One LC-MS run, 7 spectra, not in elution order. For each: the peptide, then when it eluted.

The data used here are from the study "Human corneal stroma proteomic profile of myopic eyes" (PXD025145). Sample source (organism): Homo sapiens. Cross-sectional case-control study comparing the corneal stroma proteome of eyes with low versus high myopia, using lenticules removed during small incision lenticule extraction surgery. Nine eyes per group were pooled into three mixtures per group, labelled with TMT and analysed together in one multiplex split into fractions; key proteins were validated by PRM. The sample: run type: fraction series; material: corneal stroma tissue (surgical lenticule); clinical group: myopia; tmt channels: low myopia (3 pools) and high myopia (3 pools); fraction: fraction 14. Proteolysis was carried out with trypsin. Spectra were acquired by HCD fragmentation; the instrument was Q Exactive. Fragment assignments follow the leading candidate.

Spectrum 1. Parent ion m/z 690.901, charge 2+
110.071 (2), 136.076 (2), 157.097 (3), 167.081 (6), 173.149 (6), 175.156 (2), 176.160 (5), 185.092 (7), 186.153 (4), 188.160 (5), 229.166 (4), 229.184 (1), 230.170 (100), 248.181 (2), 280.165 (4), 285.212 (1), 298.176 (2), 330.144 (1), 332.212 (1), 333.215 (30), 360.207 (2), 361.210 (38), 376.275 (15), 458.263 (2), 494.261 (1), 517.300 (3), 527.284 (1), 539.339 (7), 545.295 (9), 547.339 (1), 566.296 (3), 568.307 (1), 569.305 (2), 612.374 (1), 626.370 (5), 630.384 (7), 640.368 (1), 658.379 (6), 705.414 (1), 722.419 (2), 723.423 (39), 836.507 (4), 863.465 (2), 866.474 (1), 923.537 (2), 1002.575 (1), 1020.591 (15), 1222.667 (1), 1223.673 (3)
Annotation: 230.17 (cleaved tag) | 723.42 (y4+) | 361.21 (b1+) | 333.22 (a1+) | 376.28 (y1+) | 1020.59 (y7+) | 545.30 (b3+) | 185.09 (int PS) | 630.38 (a4+) | 539.34 (y2+) | 167.08 (int PS-H2O) | 658.38 (b4+) | 626.37 (y3+) | 280.17 (int PSL-H2O) | 836.51 (y5+) | 517.30 (a3+) | 157.10 (int PS-CO) | 923.54 (y6+) | 298.18 (int PSL) | 458.26 (b2+) | 136.08 (imm. Y) | 527.28 (b3-H2O+) | 705.41 (y4-H2O+) | 1002.58 (y7-H2O+) | 640.37 (b4-H2O+)
Leading candidate: (tmt)-MPSLPSYK(tmt) (secure)
Retention time: 55.2 min

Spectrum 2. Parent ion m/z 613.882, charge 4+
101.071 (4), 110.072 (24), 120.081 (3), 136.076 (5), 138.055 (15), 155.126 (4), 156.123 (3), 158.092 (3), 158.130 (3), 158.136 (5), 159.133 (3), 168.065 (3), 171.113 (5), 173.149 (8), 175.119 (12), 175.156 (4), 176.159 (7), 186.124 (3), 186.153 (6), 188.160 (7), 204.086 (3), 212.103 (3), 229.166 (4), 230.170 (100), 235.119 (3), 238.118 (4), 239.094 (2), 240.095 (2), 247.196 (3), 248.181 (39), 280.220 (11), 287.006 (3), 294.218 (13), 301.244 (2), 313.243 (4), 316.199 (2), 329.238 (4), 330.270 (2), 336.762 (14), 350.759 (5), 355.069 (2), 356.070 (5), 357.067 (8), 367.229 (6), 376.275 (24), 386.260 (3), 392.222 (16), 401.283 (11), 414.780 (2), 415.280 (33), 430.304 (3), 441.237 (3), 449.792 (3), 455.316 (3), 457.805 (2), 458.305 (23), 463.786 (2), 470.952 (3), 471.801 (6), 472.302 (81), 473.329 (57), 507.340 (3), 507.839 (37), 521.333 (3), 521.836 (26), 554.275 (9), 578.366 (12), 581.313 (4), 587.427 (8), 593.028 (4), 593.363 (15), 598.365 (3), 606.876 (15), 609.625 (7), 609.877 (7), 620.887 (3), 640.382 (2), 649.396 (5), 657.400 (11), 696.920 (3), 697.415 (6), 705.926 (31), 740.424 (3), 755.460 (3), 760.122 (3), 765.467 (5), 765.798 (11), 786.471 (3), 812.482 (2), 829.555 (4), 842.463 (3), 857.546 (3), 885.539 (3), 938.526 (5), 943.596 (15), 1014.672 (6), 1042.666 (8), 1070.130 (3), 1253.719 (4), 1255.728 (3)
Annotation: 230.17 (cleaved tag) | 472.30 (b4++) | 473.33 (y2+) | 415.28 (b3++) | 705.93 (y9++) | 521.84 (b5++) | 376.28 (y1+) | 606.88 (y7++) | 943.60 (b4+) | 294.22 (b1++) | 578.37 (y6++) | 657.40 (y8++) | 1042.67 (b5+) | 587.43 (b1+) | 609.88 (prec-NH3++++ M+1) | 609.63 (prec-NH3++++) | 697.42 (y9-NH3++) | 1014.67 (a5+) | 350.76 (b2++) | 649.40 (b8++) | 829.56 (b3+) | 620.89 (b7++) | 455.32 (y2-H2O+) | 212.10 (int PN) | 598.37 (y7-NH3++) | 696.92 (y9-H2O++) | 755.46 (y10++) | 470.95 (y9+++) | 812.48 (y11++) | 463.79 (b4-NH3++)
Leading candidate: (tmt)-K(tmt)IENVPTGPNNK(tmt)PK(tmt) (secure)
Retention time: 29.1 min

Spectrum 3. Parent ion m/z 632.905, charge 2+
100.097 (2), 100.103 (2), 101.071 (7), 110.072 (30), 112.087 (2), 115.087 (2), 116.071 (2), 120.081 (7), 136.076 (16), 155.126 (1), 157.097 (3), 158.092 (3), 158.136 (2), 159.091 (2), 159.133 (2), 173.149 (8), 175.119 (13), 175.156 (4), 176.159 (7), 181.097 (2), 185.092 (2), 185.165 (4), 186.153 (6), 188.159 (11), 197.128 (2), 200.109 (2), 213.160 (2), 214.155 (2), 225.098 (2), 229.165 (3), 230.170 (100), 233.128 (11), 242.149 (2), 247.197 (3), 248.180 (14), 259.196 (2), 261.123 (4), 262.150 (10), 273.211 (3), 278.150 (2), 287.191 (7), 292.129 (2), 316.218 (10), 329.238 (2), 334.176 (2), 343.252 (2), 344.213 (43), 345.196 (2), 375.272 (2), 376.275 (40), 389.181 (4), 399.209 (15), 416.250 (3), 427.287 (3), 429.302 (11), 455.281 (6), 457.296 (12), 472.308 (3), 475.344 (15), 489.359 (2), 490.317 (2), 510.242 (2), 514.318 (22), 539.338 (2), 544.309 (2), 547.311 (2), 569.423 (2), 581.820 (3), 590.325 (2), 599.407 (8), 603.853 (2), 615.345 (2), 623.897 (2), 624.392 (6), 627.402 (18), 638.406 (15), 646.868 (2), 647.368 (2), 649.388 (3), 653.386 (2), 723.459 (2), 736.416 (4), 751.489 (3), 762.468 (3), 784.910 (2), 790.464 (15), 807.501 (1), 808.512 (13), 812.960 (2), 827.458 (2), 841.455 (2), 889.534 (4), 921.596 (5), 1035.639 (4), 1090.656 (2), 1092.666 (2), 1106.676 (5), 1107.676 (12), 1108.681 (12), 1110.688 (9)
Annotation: 230.17 (cleaved tag) | 344.21 (b1+) | 376.28 (y1+) | 514.32 (b3+) | 627.40 (b4+) | 136.08 (imm. Y) | 638.41 (y3+) | 790.46 (b5+) | 475.34 (y2+) | 808.51 (y5+) | 457.30 (b2+) | 429.30 (a2+) | 316.22 (a1+) | 599.41 (a4+) | 624.39 (prec-NH3++) | 921.60 (y6+) | 889.53 (b6+) | 762.47 (a5+) | 751.49 (y4+) | 623.90 (prec-H2O++) | 334.18 (int GLY)
Leading candidate: (tmt)-NLGLYVK(tmt) (secure)
Retention time: 53.1 min

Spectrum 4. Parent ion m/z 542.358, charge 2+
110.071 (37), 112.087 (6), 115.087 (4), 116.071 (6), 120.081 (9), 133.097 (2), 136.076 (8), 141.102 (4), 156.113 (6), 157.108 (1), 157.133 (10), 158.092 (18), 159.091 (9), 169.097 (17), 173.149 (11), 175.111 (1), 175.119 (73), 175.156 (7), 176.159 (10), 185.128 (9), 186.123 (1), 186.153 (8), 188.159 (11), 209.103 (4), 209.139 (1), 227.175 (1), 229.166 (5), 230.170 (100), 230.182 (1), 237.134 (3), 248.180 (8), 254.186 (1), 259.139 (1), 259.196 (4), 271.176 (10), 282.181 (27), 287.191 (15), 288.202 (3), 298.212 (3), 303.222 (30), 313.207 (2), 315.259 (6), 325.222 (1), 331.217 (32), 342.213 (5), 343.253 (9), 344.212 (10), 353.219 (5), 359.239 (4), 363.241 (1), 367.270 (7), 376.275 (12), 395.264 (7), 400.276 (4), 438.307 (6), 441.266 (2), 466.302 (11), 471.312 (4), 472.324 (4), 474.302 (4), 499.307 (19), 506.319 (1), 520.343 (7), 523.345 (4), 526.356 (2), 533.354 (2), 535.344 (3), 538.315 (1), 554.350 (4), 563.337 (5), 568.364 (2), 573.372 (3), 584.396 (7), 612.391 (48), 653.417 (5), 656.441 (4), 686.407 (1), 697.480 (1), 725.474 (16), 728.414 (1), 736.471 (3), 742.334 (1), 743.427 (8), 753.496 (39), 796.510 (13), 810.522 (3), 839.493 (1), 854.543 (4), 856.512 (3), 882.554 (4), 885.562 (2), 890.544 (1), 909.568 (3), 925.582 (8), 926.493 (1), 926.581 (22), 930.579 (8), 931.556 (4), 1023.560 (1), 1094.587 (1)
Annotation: 230.17 (cleaved tag) | 175.12 (y1+) | 612.39 (b4+) | 753.50 (y7+) | 331.22 (b1+) | 303.22 (a1+) | 282.18 (int PAL) | 499.31 (b3+) | 158.09 (y1-NH3+) | 725.47 (b5+) | 796.51 (b6+) | 466.30 (int PALIA) | 271.18 (y2-NH3+) | 584.40 (a4+) | 395.26 (int PALI) | 112.09 (imm. R-NH3) | 342.21 (y3-NH3+) | 656.44 (y6+) | 400.28 (a2+) | 359.24 (y3+) | 472.32 (y4+) | 471.31 (a3+) | 288.20 (y2+) | 298.21 (int ALI) | 736.47 (y7-NH3+) | 533.35 (prec-H2O++) | 157.11 (y1-H2O+) | 697.48 (a5+)
Leading candidate: (tmt)-TPALIALR (secure)
Retention time: 51.8 min

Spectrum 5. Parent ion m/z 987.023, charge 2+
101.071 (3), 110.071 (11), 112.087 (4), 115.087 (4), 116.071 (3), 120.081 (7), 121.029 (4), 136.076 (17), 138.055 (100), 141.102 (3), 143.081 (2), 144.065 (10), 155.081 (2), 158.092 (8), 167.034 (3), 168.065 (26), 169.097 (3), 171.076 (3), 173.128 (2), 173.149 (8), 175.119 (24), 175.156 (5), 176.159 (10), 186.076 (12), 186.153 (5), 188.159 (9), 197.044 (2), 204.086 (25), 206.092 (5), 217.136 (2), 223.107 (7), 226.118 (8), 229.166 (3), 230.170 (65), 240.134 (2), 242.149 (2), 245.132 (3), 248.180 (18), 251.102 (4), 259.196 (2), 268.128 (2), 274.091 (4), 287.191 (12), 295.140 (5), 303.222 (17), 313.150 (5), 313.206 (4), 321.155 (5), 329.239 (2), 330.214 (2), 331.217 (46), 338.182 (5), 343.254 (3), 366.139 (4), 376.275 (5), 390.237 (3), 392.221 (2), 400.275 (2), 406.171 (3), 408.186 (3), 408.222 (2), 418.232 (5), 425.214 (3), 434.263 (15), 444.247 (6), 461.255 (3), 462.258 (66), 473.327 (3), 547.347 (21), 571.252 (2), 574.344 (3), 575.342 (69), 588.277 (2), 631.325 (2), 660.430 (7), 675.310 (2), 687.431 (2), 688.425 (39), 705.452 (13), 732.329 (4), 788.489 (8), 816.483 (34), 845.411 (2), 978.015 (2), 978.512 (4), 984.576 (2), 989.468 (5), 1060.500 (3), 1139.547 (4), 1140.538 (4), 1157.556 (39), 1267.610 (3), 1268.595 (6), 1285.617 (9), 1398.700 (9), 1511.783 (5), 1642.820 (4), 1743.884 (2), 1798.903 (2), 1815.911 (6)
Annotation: 575.34 (b3+) | 462.26 (b2+) | 230.17 (cleaved tag) | 331.22 (b1+) | 1157.56 (y11+) | 688.43 (b4+) | 816.48 (b5+) | 175.12 (y1+) | 547.35 (a3+) | 136.08 (imm. Y) | 303.22 (a1+) | 434.26 (a2+) | 1398.70 (y13+) | 1285.62 (y12+) | 158.09 (y1-NH3+) | 788.49 (a5+) | 226.12 (int QP) | 223.11 (int SY-CO) | 660.43 (a4+) | 444.25 (b2-H2O+) | 1268.60 (y12-NH3+) | 321.16 (y2-NH3+) | 338.18 (y2+) | 989.47 (y9+) | 313.15 (int PAGS) | 1511.78 (y14+) | 112.09 (imm. R-NH3) | 978.51 (prec-NH3++) | 732.33 (y6+) | 1140.54 (y11-NH3+) | 1139.55 (y11-H2O+) | 251.10 (int SY) | 1642.82 (y15+) | 1267.61 (y12-H2O+) | 425.21 (y3+) | 169.10 (int PA) | 245.13 (int ML) | 141.10 (int PA-CO) | 101.07 (imm. Q) | 1060.50 (y10+) | 408.19 (y3-NH3+) | 984.58 (b7+) | 588.28 (y4+) | 845.41 (y7+) | 978.02 (prec-H2O++) | 242.15 (int LQ) | 217.14 (int ML-CO) | 675.31 (y5+) | 571.25 (y4-NH3+)
Leading candidate: (tmt)-TMLLQPAGSLGSYSYR (secure)
Retention time: 66.9 min

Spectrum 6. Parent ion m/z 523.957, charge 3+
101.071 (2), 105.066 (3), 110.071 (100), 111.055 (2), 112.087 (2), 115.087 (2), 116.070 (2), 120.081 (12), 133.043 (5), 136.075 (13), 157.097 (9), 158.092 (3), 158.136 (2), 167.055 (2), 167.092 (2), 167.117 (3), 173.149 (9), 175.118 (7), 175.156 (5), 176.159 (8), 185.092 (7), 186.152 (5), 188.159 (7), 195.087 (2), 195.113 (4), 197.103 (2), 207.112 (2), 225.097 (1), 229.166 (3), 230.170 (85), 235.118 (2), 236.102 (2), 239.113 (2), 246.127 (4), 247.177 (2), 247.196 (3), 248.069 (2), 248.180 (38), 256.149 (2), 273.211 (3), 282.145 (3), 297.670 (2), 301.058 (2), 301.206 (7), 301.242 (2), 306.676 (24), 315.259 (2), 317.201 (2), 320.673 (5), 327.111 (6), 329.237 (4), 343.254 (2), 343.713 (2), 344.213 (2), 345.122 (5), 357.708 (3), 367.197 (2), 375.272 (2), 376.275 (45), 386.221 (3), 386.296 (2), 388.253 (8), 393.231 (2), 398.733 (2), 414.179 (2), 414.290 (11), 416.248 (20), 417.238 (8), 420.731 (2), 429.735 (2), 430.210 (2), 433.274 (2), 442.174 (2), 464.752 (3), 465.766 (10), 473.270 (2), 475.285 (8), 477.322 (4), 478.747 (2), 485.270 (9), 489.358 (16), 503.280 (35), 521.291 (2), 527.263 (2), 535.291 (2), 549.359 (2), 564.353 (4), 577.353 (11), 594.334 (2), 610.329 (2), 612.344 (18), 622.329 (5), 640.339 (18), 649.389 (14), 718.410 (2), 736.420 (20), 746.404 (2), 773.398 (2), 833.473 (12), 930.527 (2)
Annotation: 110.07 (imm. H) | 230.17 (cleaved tag) | 376.28 (y1+) | 503.28 (b2+) | 416.25 (b1+) | 736.42 (y4+) | 640.34 (b3+) | 612.34 (a3+) | 489.36 (y2+) | 649.39 (y3+) | 833.47 (y5+) | 465.77 (y6++) | 485.27 (b2-H2O+) | 157.10 (int PS-CO) | 475.29 (a2+) | 417.24 (y5++) | 388.25 (a1+) | 185.09 (int PS) | 327.11 (int PSC(cam)-H2O) | 133.04 (imm. C(cam)) | 345.12 (int PSC(cam)) | 622.33 (b3-H2O+) | 320.67 (b3++) | 195.11 (int PP) | 282.15 (int PPS) | 167.12 (int PP-CO) | 197.10 (int SH-CO) | 248.07 (int SC(cam)) | 442.17 (int PPSC(cam)) | 718.41 (y4-H2O+) | 930.53 (y6+) | 235.12 (int HP) | 225.10 (int SH)
Leading candidate: (tmt)-WSHPPSC(cam)IK(tmt) (secure)
Retention time: 30.1 min

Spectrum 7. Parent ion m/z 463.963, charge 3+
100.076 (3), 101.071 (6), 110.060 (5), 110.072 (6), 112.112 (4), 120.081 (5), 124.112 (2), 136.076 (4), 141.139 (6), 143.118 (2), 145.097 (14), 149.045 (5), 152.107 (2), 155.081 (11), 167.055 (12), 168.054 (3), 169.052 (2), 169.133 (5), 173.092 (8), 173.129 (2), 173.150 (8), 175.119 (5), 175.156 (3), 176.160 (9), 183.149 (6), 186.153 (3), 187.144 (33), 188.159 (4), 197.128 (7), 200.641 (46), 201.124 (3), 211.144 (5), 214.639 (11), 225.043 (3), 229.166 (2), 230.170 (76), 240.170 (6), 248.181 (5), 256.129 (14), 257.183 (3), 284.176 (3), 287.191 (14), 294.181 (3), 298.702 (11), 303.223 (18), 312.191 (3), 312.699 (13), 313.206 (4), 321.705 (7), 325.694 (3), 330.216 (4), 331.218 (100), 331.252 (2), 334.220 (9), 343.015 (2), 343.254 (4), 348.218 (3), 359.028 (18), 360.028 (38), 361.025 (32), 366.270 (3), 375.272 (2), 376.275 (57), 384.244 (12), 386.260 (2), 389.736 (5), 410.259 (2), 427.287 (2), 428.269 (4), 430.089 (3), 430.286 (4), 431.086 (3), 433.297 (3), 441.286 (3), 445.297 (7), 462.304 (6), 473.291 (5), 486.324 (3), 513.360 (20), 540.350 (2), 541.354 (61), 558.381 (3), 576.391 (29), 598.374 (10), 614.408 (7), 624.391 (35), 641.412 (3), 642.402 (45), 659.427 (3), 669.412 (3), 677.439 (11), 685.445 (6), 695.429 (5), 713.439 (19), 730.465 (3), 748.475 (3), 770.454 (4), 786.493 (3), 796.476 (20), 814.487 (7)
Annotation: 331.22 (b1+) | 230.17 (cleaved tag) | 541.35 (b3+) | 376.28 (y1+) | 642.40 (b4+) | 624.39 (b4-H2O+) | 576.39 (y3+) | 513.36 (a3+) | 796.48 (b6-H2O+) | 713.44 (b5+) | 303.22 (a1+) | 145.10 (int TA-CO) | 677.44 (y4+) | 155.08 (int TA-H2O) | 173.09 (int TA) | 445.30 (y2-H2O+) | 614.41 (a4+) | 814.49 (b6+) | 685.45 (a5+) | 183.15 (int PL-CO) | 473.29 (y7-NH3++) | 211.14 (int PL) | 695.43 (b5-H2O+) | 330.22 (y4-H2O++) | 428.27 (b2+) | 558.38 (y3-H2O+) | 294.18 (int PLT-H2O) | 748.48 (y5+) | 659.43 (y4-H2O+) | 312.19 (int PLT) | 201.12 (int LS) | 730.47 (y5-H2O+) | 786.49 (a6+) | 173.13 (int LS-CO) | 410.26 (b2-H2O+)
Leading candidate: (tmt)-TPLTATLSK(tmt) (secure)
Retention time: 49.0 min